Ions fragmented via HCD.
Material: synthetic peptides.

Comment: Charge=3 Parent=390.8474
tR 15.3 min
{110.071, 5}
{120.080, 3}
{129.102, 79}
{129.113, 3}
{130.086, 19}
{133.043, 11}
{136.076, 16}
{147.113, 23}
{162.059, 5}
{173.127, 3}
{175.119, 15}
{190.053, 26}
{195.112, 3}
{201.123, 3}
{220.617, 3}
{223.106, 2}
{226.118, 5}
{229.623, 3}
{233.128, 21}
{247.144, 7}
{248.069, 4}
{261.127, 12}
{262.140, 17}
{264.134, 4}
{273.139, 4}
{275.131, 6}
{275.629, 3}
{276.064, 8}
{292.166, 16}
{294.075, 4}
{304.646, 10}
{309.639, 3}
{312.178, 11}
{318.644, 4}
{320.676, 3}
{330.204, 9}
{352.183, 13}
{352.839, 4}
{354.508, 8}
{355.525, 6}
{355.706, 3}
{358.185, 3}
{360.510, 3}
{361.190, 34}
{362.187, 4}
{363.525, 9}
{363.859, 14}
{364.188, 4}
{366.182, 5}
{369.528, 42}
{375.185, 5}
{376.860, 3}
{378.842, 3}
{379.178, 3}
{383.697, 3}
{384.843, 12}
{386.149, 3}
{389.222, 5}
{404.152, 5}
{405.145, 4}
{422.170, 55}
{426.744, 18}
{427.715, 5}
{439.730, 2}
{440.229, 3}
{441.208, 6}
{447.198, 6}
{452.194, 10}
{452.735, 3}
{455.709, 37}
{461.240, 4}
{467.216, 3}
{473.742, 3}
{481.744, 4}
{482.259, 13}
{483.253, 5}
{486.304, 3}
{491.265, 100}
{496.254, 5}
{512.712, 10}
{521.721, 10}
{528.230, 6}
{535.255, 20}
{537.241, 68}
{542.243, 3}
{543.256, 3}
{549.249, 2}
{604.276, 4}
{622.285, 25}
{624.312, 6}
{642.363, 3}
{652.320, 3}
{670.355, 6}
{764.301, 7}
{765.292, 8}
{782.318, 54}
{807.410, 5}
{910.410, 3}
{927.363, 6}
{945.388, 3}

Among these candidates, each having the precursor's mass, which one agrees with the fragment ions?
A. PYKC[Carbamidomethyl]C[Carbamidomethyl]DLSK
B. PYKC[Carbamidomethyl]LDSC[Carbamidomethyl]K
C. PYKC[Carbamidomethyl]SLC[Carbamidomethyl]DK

Option C, PYKC[Carbamidomethyl]SLC[Carbamidomethyl]DK.

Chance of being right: 0.99
Matched peaks: 147.113 y(1); 262.140 y(2); 422.170 y(3); 535.255 y(4); 622.285 y(5); 782.318 y(6); 910.410 y(7); 455.709 y(7)^2+; 537.241 y(8)^2+; 261.127 b(2); 389.222 b(3); 195.112 b(3)^2+; 549.249 b(4); 275.131 b(4)^2+; 318.644 b(5)^2+; 375.185 b(6)^2+; 512.712 b(8)^2+; 129.102 y(1)-H2O; 130.086 y(1)-NH3; 405.145 y(3)-NH3; 604.276 y(5)-H2O; 764.301 y(6)-H2O; 765.292 y(6)-NH3; 447.198 y(7)-NH3^2+; 528.230 y(8)-H2O^2+; 309.639 b(5)-H2O^2+; 366.182 b(6)-H2O^2+; 233.128 a(2); 384.843 p-H2O^3+; 173.127 SL-CO internal; 201.123 SL internal; 248.069 C[Carbamidomethyl]S internal; 276.064 C[Carbamidomethyl]D internal; 292.166 YK internal; 452.194 YKC[Carbamidomethyl] internal; 133.043 C(cam) immonium; 136.076 Y immonium